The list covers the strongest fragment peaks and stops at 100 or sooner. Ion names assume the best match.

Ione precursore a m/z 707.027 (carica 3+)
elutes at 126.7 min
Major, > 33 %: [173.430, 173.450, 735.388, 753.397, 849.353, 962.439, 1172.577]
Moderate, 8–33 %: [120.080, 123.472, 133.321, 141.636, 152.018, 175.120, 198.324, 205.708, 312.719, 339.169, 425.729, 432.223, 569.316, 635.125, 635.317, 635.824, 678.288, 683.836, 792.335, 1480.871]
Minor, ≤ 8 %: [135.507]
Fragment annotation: y1 (175.12) | y3 (432.22) | y5 (678.29) | y6 (792.34) | y7 (849.35) | y8 (962.44) | y10 (1172.58) | y11++ (635.32) | y12++ (683.84) | b6 (569.32) | b8 (753.40) | b8-H2O (735.39) | PGPS internal (339.17) | F immonium (120.08) | y11++ isotope (635.82)
Peptide matches:
1. VPFAPGPSPPPLLGNMDQER (0.99)
PTMs: none; Calculated monoisotopic mass: 2118.0568 Da; Cleavages seen: 10 of 19; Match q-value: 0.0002; Protein match: GRB10-interacting GYF protein 1 (Gigyf1, Q99MR1); Neutral mass: 2118.059 Da

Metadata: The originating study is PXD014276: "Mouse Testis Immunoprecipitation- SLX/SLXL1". Sample: Mus musculus. Digest: trypsin. Fragmentation was done with HCD.